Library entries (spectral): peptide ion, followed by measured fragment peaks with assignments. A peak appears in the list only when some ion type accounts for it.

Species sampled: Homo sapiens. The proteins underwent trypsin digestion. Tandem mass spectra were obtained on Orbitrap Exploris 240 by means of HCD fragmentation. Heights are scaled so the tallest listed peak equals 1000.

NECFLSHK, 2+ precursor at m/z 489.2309
120.08 , 220 = immonium F
129.10 , 226 = y1-H2O
130.09 , 106 = y1-NH3
147.11 , 177 = y1
216.10 , 756 = a2
225.10 , 111 = int. SH
226.08 , 173 = b2-H2O
244.09 , 415 = b2
266.16 , 83 = y2-H2O
284.17 , 178 = y2
330.07 , 63 = b3-NH3
347.10 , 94 = b3
371.20 , 287 = y3
423.20 , 137 = y7-H2O(2+)
432.20 , 79 = y7(2+)
451.20 , 68 = int. CFLS
480.71 , 151 = p-NH3(2+)
484.29 , 294 = y4
631.36 , 286 = y5
716.36 , 115 = y6-H2O
717.35 , 69 = y6-NH3
734.36 , 1000 = y6
863.41 , 172 = y7
Chance of being right: 0.99